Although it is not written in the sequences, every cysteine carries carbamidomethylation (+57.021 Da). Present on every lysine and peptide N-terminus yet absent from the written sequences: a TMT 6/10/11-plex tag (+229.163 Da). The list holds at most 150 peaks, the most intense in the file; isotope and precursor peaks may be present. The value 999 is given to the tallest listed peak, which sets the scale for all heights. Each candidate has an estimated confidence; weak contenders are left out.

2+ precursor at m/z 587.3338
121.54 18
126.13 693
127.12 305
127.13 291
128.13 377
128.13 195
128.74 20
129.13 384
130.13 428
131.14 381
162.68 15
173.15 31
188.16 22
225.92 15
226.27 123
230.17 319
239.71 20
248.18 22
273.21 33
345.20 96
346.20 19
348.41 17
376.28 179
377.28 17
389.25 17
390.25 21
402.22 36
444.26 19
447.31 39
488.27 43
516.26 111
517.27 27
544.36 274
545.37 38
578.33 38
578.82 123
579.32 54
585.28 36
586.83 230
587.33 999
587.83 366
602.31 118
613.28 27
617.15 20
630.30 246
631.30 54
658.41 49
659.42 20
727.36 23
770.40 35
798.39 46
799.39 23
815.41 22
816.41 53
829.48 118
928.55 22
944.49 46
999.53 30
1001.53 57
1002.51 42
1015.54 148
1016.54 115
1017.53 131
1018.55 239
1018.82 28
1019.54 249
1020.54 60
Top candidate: DGNNPAK, probability 0.99
Mods: only the fixed ones; Elemental formula: C44[13C]8H86N12[15N]2O16; Intensity explained: 77%; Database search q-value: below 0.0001; From protein: High mobility group nucleosome-binding domain-containing protein 4 (HMGN4, O00479); Location: 65-71; Observed mass: 1172.653 Da; Residues the ladder does not order: none
Peak annotations:
reporter ion 126.13
reporter ion 127.12
reporter ion 127.13
reporter ion 128.13
reporter ion 128.13
reporter ion 129.13
reporter ion 130.13
reporter ion 131.14
intact tag 230.17
b1 345.20
b1 isotope 346.20
y1 376.28
y1 isotope 377.28
b2 402.22
y2 447.31
a3 488.27
b3 516.26
y3 544.36
y3 isotope 545.37
prec-H2O++ 578.33
prec-NH3++ 578.82
prec-NH3++ isotope 579.32
prec++ 587.33
prec++ isotope 587.83
a4 602.31
b4-NH3 613.28
b4 630.30
b4 isotope 631.30
y4 658.41
y4 isotope 659.42
b5 727.36
a6 770.40
b6 798.39
b6 isotope 799.39
y6 829.48

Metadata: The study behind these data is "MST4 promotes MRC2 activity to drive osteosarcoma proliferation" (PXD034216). The sample was sourced from Homo sapiens. Recorded for this sample: strain: SaOS-2; material: osteosarcoma cells; tmt mix: MST4 overexpression and empty vector control, three replicates each. Digestion enzyme: trypsin. Which instrument and fragmentation? Orbitrap Fusion and HCD.